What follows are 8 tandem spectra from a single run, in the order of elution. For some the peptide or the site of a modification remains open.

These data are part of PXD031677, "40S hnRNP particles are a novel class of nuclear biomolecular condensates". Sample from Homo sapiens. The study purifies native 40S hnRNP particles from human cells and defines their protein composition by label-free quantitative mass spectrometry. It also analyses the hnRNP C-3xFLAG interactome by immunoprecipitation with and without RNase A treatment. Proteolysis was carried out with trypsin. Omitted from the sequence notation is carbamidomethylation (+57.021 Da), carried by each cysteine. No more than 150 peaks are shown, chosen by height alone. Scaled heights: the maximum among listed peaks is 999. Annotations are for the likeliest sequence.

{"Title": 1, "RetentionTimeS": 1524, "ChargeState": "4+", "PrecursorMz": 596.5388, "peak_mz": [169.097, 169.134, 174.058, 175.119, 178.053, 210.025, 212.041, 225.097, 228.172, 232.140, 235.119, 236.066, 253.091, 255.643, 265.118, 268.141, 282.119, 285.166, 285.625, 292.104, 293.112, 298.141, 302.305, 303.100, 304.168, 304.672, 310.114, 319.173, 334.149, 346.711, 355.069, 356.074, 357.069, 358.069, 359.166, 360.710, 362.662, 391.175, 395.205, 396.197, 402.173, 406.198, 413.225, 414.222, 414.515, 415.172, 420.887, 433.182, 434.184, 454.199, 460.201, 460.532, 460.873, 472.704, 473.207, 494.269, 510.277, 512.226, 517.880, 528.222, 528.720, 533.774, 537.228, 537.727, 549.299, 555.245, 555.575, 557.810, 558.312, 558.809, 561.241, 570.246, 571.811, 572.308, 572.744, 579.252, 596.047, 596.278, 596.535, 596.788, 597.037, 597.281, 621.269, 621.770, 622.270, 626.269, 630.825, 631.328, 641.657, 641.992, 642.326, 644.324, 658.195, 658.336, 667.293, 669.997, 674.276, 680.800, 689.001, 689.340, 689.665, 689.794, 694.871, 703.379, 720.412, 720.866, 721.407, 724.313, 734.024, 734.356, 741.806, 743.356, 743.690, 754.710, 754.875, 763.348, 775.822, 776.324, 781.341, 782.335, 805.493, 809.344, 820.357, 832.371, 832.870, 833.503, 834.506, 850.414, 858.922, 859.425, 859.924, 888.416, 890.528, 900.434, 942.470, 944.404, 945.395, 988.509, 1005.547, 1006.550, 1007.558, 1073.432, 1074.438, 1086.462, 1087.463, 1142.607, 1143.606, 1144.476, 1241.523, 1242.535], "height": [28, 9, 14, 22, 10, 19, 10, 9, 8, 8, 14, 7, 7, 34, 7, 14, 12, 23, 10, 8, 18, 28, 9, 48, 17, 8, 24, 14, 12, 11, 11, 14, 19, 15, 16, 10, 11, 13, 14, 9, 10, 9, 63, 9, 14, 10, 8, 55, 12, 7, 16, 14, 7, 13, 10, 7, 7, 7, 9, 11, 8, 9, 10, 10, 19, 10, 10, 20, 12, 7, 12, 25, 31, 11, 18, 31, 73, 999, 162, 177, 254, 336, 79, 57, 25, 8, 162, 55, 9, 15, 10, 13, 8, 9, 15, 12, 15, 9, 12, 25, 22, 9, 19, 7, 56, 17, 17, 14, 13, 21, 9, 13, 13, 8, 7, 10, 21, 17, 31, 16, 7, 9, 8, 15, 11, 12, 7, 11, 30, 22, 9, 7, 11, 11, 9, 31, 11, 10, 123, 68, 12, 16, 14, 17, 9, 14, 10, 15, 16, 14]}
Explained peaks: 433.182 y4, 570.246 y5, 285.625 y5++, 667.293 y6, 334.149 y6++, 724.313 y7, 362.662 y7++, 781.341 y8, 391.175 y8++, 944.404 y9, 472.704 y9++, 1073.432 y10, 537.228 y10++, 1144.476 y11, 572.744 y11++, 1241.523 y12, 621.269 y12++, 414.515 y12+++, 689.794 y13++, 460.201 y13+++, 775.822 y15++, 832.371 y16++, 555.245 y16+++, 285.166 b2, 413.225 b3, 510.277 b4, 255.643 b4++, 304.168 b5++, 720.412 b6, 360.710 b6++, 833.503 b7, 890.528 b8, 1005.547 b9, 1142.607 b10, 571.811 b10++, 858.922 b16++, 669.997 b19+++, 689.001 b20+++, 743.356 b21+++, 415.172 y4-H2O, 528.222 y10-H2O++, 680.800 y13-H2O++, 268.141 b2-NH3, 396.197 b3-NH3, 703.379 b6-NH3, 988.509 b9-NH3, 494.269 b9-H2O++, 850.414 b16-NH3++, 596.535 precursor++++, 169.097 int(PA), 225.097 int(DH-CO), 235.119 int(HP), 253.091 int(DH), 265.118 int(EY-CO), 293.112 int(EY), 298.141 int(PAE), 310.114 int(GDH), 512.226 int(PHGGY), 304.672 b5++ iso1, 434.184 y4 iso1, 460.532 y13+++ iso1, 473.207 y9++ iso1, 528.720 y10-H2O++ iso1, 537.727 y10++ iso1, 555.575 y16+++ iso1, 572.308 b10++ iso1, 596.788 precursor++++ iso1, 597.037 precursor++++ iso2, 621.770 y12++ iso1, 622.270 y12++ iso2, 689.340 b20+++ iso1, 743.690 b21+++ iso1, 776.324 y15++ iso1, 832.870 y16++ iso1, 834.506 b7 iso1, 859.425 b16++ iso1, 859.924 b16++ iso2, 1006.550 b9 iso1, 1007.558 b9 iso2, 1074.438 y10 iso1, 1143.606 b10 iso1, 1242.535 y12 iso1
Top candidate: QRQPPLLGDHPAEYGGPHGGYH
Confidence: 95%
Modified residues: none; Theoretical neutral mass: 2382.1254 Da; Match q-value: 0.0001; Cleavage: one end was not made by the enzyme

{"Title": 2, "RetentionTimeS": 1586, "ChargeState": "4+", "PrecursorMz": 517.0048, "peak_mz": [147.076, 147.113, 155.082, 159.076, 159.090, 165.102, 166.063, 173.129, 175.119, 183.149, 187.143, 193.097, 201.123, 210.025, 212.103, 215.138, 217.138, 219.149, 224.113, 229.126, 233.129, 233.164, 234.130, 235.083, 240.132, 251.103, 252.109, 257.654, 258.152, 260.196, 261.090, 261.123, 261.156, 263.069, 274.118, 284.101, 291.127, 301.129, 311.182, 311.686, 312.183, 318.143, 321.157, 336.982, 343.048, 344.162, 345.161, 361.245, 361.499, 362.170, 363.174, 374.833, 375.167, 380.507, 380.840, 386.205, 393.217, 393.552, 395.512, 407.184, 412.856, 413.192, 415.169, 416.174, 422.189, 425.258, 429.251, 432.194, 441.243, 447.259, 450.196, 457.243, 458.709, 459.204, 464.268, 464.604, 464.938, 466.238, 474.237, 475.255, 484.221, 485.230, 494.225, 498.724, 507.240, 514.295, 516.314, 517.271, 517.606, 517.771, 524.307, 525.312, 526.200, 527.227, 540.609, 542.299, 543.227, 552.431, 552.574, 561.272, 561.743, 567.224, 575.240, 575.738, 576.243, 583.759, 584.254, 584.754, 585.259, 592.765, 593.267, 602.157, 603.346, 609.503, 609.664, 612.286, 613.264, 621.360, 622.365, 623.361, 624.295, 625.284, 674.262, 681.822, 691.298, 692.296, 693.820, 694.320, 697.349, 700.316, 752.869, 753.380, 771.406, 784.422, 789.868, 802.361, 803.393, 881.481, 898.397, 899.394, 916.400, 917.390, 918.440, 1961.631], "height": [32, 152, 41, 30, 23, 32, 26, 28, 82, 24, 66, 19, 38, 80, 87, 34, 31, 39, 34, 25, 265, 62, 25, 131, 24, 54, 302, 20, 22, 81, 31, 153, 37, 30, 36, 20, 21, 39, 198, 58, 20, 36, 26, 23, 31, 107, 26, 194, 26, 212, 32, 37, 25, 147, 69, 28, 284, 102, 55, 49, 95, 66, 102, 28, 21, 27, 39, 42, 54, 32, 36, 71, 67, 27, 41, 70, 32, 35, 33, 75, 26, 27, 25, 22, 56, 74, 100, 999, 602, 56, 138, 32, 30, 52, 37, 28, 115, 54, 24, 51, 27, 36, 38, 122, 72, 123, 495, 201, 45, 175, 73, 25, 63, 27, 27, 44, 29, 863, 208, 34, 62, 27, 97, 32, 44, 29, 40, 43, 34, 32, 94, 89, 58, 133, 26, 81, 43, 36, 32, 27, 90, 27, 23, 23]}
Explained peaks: 147.113 y1, 260.196 y2, 361.245 y3, 524.307 y4, 621.360 y5, 311.182 y5++, 784.422 y6, 881.481 y7, 441.243 y7++, 252.109 b2, 415.169 b3, 543.227 b4, 674.262 b5, 802.361 b6, 916.400 b7, 458.709 b7++, 507.240 b8++, 592.765 b10++, 395.512 b10+++, 603.346 y5-H2O, 752.869 y13-H2O++, 235.083 b2-NH3, 526.200 b4-NH3, 898.397 b7-H2O, 450.196 b7-NH3++, 498.724 b8-NH3++, 583.759 b10-H2O++, 584.254 b10-NH3++, 224.113 a2, 155.082 int(GP), 187.143 int(TL-CO), 212.103 int(NP), 215.138 int(TL), 233.129 int(PY-CO), 261.123 int(PY), 301.129 int(HY), 318.143 int(GPY), 344.162 int(PYT-H2O), 362.170 int(PYT), 475.255 int(PYTL), 234.130 int(PY-CO) iso1, 311.686 y5++ iso1, 363.174 int(PYT) iso1, 416.174 b3 iso1, 525.312 y4 iso1, 584.754 b10-NH3++ iso1, 585.259 b10-NH3++ iso2, 593.267 b10++ iso1, 622.365 y5 iso1, 899.394 b7-H2O iso1
Top candidate: NHYQMKNPNGPYPYTLK
Confidence: 99%
Modified residues: none; Theoretical neutral mass: 2063.9887 Da; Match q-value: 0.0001; Cleavage: one end was not made by the enzyme

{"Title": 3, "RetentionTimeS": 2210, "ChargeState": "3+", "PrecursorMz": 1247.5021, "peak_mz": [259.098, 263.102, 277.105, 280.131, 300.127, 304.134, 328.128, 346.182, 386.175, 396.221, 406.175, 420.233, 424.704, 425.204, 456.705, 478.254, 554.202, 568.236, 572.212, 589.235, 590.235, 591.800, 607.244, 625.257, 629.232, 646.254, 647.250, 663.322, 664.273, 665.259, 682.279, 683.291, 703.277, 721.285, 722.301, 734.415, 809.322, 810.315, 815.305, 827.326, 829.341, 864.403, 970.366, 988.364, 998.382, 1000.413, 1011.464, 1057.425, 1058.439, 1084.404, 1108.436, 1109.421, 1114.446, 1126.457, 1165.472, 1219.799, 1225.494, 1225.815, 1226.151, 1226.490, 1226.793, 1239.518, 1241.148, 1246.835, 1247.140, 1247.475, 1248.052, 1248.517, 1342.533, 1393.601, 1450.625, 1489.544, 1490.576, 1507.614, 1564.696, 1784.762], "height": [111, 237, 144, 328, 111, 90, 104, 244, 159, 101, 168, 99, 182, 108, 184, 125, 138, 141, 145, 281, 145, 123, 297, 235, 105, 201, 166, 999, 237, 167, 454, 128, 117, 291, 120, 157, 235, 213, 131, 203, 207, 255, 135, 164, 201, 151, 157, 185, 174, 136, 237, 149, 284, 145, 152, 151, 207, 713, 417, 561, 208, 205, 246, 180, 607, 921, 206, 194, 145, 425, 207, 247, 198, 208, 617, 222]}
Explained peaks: 478.254 y3, 456.705 y7++, 1342.533 y23++, 386.175 b4, 721.285 b7, 998.382 b10, 1489.544 b15, 424.704 y7-CH4SO++, 589.235 b6-NH3, 703.277 b7-H2O, 1241.148 precursor-NH3+++, 425.204 y7-CH4SO++ iso1, 590.235 b6-NH3 iso1
Top candidate: RGGDGYDGGYGGFDDYGGYNNYGYGNDGFDDRM(+15.99)R as its M+2 isotope
Confidence: 55%

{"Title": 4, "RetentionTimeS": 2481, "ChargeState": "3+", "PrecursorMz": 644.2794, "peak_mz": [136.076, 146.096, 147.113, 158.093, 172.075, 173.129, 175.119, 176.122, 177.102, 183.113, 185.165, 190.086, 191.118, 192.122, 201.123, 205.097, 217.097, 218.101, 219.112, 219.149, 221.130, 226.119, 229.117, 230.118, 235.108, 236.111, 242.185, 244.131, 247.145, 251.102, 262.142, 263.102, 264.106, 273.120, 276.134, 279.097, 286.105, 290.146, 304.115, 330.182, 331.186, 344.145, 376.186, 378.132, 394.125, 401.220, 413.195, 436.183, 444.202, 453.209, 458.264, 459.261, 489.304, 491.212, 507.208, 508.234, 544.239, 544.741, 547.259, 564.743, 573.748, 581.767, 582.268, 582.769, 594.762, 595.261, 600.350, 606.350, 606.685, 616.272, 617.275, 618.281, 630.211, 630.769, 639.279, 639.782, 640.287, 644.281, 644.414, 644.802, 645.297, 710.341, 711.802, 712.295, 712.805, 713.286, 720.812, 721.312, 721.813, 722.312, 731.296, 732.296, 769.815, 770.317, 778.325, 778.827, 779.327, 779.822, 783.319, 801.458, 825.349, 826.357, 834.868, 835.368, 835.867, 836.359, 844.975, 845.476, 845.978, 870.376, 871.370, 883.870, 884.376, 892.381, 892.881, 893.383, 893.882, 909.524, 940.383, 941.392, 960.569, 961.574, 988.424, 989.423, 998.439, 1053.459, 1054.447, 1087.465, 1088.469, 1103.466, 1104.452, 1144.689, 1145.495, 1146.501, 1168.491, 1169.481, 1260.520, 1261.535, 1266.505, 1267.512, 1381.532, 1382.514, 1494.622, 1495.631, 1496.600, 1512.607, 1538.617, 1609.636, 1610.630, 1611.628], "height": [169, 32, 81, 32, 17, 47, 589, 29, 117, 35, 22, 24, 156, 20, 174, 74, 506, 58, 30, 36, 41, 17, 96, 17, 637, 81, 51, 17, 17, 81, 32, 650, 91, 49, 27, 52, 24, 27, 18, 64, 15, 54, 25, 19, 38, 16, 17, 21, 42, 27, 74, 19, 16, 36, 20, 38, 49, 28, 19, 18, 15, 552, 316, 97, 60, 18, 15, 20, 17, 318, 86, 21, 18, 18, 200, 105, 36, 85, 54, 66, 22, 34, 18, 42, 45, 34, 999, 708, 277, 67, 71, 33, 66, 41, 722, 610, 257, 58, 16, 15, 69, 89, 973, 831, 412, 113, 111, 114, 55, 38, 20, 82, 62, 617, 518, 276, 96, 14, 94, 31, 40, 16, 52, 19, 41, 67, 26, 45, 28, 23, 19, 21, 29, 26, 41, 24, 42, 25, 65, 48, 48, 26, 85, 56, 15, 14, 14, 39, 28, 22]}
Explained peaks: 175.119 y1, 290.146 y2, 453.209 y3, 616.272 y4, 731.296 y5, 444.202 y6++, 508.234 y7++, 581.767 y8++, 639.279 y9++, 720.812 y10++, 778.325 y11++, 834.868 y12++, 892.381 y13++, 263.102 b2, 376.186 b3, 491.212 b4, 158.093 y1-NH3, 273.120 y2-NH3, 436.183 y3-NH3, 713.286 y5-H2O, 870.376 y6-NH3, 998.439 y7-NH3, 1145.495 y8-NH3, 1260.520 y9-NH3, 630.769 y9-NH3++, 711.802 y10-H2O++, 712.295 y10-NH3++, 1538.617 y11-NH3, 769.815 y11-NH3++, 826.357 y12-NH3++, 883.870 y13-NH3++, 235.108 a2, 644.281 precursor+++, 201.123 int(DL-CO), 229.117 int(DL), 251.102 int(DY-CO), 276.134 int(FQ), 279.097 int(DY), 344.145 int(DLD), 394.125 int(DYD), 507.208 int(DLDY), 547.259 int(DFQR), 136.076 imm(Y), 176.122 y1 iso1, 230.118 int(DL) iso1, 236.111 a2 iso1, 264.106 b2 iso1, 582.268 y8++ iso1, 582.769 y8++ iso2, 617.275 y4 iso1, 618.281 y4 iso2, 639.782 y9++ iso1, 640.287 y9++ iso2, 721.312 y10++ iso1, 721.813 y10++ iso2, 722.312 y10++ iso3, 732.296 y5 iso1, 770.317 y11-NH3++ iso1, 778.827 y11++ iso1, 779.327 y11++ iso2, 779.822 y11++ iso3, 835.368 y12++ iso1, 835.867 y12++ iso2, 884.376 y13-NH3++ iso1, 892.881 y13++ iso1, 893.383 y13++ iso2, 893.882 y13++ iso3, 1146.501 y8-NH3 iso1
Top candidate: FDLDYDFQRDYYDR
Confidence: 99%
Modified residues: none; Theoretical neutral mass: 1929.8170 Da; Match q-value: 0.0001; Cleavage: one end was not made by the enzyme

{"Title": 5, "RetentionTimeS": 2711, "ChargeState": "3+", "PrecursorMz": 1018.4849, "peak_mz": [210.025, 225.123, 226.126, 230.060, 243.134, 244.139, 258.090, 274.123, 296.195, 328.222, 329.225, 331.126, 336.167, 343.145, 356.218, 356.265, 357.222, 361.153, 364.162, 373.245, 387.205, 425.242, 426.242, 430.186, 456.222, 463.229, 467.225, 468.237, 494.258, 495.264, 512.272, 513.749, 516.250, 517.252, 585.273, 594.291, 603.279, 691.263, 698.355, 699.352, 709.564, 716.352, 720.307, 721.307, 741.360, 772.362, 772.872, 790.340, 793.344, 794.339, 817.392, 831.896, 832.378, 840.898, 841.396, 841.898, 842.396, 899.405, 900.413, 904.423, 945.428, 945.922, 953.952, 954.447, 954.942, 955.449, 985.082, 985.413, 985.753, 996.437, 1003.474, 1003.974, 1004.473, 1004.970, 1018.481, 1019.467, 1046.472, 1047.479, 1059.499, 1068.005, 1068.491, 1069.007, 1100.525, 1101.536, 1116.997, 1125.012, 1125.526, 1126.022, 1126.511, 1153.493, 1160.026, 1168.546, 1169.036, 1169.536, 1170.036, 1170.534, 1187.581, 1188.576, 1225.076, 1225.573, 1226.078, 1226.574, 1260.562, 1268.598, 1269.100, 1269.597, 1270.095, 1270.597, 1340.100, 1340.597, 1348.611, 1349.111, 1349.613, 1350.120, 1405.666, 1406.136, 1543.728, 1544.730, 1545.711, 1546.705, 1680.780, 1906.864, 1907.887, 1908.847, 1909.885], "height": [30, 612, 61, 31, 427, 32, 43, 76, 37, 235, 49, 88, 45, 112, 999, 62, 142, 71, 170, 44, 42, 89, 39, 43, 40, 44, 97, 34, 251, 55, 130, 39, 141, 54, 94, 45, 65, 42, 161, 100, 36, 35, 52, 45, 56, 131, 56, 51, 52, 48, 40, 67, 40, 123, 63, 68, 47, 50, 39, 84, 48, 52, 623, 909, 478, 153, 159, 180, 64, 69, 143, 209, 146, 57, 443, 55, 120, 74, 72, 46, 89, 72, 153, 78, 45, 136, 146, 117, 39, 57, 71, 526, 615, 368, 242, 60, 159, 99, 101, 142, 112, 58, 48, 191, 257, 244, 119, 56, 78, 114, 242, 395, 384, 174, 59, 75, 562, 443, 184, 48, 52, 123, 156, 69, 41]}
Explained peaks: -
Top candidate: no peptide assigned

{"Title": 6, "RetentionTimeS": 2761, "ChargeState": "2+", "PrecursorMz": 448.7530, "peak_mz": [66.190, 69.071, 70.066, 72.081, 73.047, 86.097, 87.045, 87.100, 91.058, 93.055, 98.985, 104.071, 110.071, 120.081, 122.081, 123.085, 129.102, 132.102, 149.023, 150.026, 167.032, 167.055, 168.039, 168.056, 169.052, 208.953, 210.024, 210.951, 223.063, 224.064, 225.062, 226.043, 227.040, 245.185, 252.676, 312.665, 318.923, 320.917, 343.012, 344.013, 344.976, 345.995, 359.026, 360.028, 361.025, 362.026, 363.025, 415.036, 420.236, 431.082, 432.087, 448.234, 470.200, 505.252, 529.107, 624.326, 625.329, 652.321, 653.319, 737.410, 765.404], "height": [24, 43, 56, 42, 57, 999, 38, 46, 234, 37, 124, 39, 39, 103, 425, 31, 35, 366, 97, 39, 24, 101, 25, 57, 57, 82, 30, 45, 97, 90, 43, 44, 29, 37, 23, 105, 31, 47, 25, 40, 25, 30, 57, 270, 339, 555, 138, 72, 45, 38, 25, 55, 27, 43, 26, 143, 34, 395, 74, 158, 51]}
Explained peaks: -
Top candidate: no confident match

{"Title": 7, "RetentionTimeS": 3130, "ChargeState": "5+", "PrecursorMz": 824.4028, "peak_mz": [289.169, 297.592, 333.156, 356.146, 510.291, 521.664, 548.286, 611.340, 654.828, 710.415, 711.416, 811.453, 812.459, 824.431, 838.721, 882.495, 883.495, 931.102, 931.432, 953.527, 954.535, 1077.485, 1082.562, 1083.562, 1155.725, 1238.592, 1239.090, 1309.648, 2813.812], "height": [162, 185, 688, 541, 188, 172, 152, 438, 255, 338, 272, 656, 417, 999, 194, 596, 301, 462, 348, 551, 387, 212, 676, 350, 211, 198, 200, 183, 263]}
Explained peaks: 510.291 y4, 611.340 y5, 710.415 y6, 811.453 y7, 882.495 y8, 953.527 y9, 1082.562 y10, 654.828 y12++, 333.156 b3, 356.146 int(PEE), 711.416 y6 iso1, 812.459 y7 iso1, 883.495 y8 iso1, 954.535 y9 iso1, 1083.562 y10 iso1
Top candidate: QGFPIIFHGVM(+15.99)GKDEREGNSPSFFNPEEAATVTSYLK as its M+2 isotope
Confidence: 75%
Close rivals: QGFPIIFH(+15.99)GVMGKDEREGNSPSFFNPEEAATVTSYLK as its M+2 isotope (5%)

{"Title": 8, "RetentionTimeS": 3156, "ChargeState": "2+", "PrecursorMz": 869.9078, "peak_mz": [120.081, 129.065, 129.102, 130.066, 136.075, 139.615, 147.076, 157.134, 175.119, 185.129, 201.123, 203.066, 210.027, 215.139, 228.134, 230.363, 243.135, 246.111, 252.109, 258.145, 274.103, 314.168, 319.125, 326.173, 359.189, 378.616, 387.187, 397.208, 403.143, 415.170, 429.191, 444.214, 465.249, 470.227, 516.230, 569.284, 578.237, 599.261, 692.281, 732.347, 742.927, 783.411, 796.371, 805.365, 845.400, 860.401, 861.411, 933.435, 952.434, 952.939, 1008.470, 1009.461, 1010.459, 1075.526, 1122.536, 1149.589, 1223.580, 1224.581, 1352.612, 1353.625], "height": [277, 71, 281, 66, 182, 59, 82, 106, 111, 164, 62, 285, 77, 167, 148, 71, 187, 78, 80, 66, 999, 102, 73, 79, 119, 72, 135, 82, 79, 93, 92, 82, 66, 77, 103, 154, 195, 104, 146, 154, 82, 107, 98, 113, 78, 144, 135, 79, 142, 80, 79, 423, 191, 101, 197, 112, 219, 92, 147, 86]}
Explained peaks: 578.237 y4, 692.281 y5, 805.365 y6, 952.434 y7, 1009.461 y8, 1122.536 y9, 1223.580 y10, 203.066 b2, 274.103 b3, 387.187 b4, 516.230 b5, 599.261 b6-H2O, 246.111 a3, 157.134 int(AL-CO), 185.129 int(AL), 215.139 int(TL), 228.134 int(LN), 243.135 int(LE), 252.109 int(NH), 314.168 int(ALE), 415.170 int(NHY), 120.081 imm(F), 136.075 imm(Y), 1010.459 y8 iso1, 1224.581 y10 iso1
Top candidate: SDALETLGFLNHYQM
Confidence: 99%
Modified residues: none; Theoretical neutral mass: 1737.8032 Da; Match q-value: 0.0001; Cleavage: one end was not made by the enzyme